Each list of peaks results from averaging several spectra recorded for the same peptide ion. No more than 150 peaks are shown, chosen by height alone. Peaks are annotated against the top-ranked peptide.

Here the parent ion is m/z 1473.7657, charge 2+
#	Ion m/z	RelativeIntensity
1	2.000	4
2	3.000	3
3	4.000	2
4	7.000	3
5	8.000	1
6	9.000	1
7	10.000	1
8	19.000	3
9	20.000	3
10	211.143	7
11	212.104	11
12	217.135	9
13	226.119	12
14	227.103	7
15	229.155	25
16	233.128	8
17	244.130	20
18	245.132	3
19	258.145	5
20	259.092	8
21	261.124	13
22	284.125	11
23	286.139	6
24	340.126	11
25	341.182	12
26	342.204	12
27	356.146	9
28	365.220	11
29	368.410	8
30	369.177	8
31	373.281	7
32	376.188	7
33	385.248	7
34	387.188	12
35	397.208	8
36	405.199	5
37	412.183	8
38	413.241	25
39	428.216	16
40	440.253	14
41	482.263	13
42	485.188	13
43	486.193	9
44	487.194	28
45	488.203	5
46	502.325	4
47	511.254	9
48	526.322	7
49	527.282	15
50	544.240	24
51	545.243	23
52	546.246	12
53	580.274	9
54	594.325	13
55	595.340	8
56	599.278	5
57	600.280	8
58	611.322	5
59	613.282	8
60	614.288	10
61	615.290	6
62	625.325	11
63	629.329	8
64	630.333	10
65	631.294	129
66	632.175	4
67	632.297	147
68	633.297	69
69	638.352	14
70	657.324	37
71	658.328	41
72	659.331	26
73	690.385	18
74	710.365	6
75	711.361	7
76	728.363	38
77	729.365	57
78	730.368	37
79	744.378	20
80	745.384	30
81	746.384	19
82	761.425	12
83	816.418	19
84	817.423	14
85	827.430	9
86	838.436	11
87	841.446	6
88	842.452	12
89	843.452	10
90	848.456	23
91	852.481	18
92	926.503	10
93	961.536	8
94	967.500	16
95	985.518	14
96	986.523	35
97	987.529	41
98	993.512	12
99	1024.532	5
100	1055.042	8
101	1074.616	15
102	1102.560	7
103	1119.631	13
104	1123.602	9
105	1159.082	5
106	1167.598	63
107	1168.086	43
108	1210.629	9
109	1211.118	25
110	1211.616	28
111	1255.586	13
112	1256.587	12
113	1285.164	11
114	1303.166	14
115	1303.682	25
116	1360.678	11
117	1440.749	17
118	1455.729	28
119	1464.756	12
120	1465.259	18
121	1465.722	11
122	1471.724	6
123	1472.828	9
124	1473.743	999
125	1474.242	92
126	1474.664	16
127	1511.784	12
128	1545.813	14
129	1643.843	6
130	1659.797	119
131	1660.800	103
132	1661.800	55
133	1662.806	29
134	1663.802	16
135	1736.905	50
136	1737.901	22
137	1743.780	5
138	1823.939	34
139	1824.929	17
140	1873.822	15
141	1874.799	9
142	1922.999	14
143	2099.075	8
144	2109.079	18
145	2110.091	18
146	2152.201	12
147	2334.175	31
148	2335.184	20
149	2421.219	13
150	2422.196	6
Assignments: int GEV = 286.139 | b3+ = 342.204 | y3+ = 373.281 | a4+ = 385.248 | int DALS = 387.188 | int PQGE = 412.183 | b4+ = 413.241 | y4+ = 502.325 | int PQGEV = 511.254 | b5+ = 526.322 | b6-H2O+ = 595.340 | y6+ = 690.385 | y7+ = 761.425 | y8+ = 848.456 | y9+ = 961.536 | b19++ = 993.512 | b10+ = 1024.532 | y20++ = 1055.042 | y10+ = 1074.616 | b11+ = 1123.602 | y22-NH3++ = 1159.082 | y22++ = 1167.598 | y22++ 13C = 1168.086 | b12+ = 1210.629 | y23++ = 1211.118 | y23++ 13C = 1211.616 | y25++ = 1303.166 | y12+ = 1303.682 | y26++ = 1360.678 | y13+ = 1440.749 | parent-H2O++ = 1464.756 | parent-H2O++ 13C = 1465.259 | y14+ = 1511.784 | b16+ = 1643.843 | y16+ = 1736.905 | y16+ 13C = 1737.901 | y17+ = 1823.939 | y17+ 13C = 1824.929 | y18+ = 1922.999 | b20+ = 2099.075 | y20+ = 2109.079 | y20+ 13C = 2110.091 | y22+ = 2334.175 | y22+ 13C = 2335.184 | y23+ = 2421.219 | y23+ 13C = 2422.196
Rank 1: IIDALSPQGEVSPQAHNDLLSAGMELLK
Chance of being right: 99%
Elemental formula: C128H212N34O43S | Theoretical neutral mass: 2945.5168 Da | Bond coverage: 19 of 27 | Order not shown by the fragments: P7-Q8, G9-E10, P13-Q14, N17-D18, G23-M24, L26-K28

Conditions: Source species: Escherichia coli. The data were collected using HCD fragmentation.